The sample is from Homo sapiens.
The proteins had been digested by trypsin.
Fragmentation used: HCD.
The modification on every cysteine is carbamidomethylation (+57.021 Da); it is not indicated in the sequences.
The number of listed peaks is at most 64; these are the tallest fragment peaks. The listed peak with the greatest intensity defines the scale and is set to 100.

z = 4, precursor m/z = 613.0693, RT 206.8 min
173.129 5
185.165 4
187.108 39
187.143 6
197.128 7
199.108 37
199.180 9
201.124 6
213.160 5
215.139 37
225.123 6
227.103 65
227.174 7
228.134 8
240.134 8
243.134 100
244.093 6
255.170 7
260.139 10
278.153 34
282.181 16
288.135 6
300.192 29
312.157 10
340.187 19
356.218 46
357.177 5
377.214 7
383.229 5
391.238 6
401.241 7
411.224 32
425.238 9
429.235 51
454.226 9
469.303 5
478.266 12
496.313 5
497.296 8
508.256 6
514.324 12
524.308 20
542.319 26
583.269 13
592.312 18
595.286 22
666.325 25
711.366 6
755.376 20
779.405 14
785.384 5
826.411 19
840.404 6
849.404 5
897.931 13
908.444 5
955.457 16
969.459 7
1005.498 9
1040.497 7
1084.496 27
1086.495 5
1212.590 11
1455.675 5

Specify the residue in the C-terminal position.
It is lysine (K).

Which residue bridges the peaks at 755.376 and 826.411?
Here the gap is 71.035, a match for alanine (A) with its residue mass of 71.037.

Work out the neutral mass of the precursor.
The calculation (m/z − 1.00728) × 4 returns 2448.248 Da.

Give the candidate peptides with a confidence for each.
SVLELIPELNEKEEAYNSLMK
Confidence: very high, 99%

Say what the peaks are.
187.108  b2
278.153  y2
282.181  b3-H2O
300.192  b3
340.187  IPE internal
356.218  LEL internal
357.177  ELN internal
391.238  y3
401.241  a4
411.224  b4-H2O
429.235  b4
454.226  PELN internal
469.303  LELI internal
478.266  y4
514.324  a5
524.308  b5-H2O
542.319  b5
583.269  PELNE internal
592.312  y5
711.366  PELNEK internal
755.376  y6
826.411  y7
840.404  y14-H2O++
849.404  y14++
897.931  y15++
955.457  y8
1084.496  y9
1212.590  y10
1455.675  y12

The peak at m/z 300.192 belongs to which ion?
Ion: b3. m/z: 300.192. Corresponds to the first 3 residues (SVL), charge 1+.

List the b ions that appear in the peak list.
b2, b3, b4 and b5.

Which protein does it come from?
Leucine-rich PPR motif-containing protein, mitochondrial (LRPPRC, P42704), residues 1306 to 1326.